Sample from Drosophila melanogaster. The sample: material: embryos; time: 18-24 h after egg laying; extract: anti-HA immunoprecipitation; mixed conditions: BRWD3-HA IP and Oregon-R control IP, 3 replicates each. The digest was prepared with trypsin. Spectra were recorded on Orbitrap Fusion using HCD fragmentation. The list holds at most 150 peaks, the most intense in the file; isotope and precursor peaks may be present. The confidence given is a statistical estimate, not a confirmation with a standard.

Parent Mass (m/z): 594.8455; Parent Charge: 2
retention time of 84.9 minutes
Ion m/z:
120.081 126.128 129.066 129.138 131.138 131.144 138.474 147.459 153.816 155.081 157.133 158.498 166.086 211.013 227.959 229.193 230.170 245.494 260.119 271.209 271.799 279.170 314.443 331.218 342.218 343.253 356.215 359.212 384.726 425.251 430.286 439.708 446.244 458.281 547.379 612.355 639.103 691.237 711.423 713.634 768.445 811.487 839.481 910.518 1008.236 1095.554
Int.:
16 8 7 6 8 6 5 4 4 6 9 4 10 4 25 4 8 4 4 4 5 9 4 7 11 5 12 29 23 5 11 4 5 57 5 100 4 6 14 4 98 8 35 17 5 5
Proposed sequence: [TMT6plex]-EVPGVGAALF, 99%
Molecular formula: C53[13C]4H90N11[15N]O15 | Theoretical neutral mass: 1187.6753 Da | Precursor error: +1.0 ppm | Backbone bonds with an ion: 8 of 9 | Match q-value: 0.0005 | Measured neutral mass: 1187.676 Da | Termini: one end was not made by the enzyme | Order not fixed by the main ion series: P3-G4
Peak labels:
  120.081 F immonium
  126.128 reporter
  129.066 int(GA)
  129.138 reporter
  131.138 reporter
  131.144 reporter
  155.081 int(PG)
  166.086 y1
  230.170 tag ion
  279.170 y2
  331.218 a1
  359.212 b1
  430.286 a2
  458.281 b2
  612.355 b4
  711.423 b5
  768.445 b6
  811.487 a7
  839.481 b7
  910.518 b8